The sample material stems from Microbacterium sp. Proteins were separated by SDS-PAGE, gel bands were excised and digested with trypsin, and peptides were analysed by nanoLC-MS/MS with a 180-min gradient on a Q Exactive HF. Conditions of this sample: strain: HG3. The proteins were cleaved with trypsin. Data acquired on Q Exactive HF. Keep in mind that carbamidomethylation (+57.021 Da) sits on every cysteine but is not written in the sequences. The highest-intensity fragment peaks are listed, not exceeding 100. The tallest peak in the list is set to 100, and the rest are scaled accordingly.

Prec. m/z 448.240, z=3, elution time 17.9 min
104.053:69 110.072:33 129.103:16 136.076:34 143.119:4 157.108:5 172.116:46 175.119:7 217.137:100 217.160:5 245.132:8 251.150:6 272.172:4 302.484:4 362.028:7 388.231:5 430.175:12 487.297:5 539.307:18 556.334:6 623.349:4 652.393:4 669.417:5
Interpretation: MLYEHLGARPR - 0.99
Modified residues: none | Theoretical neutral mass: 1341.6976 Da | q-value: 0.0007 | Order taken from the database: M1-L2, Y3-H5, G7-R9
Assignments: 104.05 -> Imm-M | 110.07 -> Imm-H | 136.08 -> Imm-Y | 157.11 -> y1-H2O | 175.12 -> y1 | 217.14 -> a2 | 245.13 -> b2 | 251.15 -> int HL | 272.17 -> y2 | 430.18 -> int YEH | 539.31 -> y5-NH3 | 556.33 -> y5 | 652.39 -> y6-NH3 | 669.42 -> y6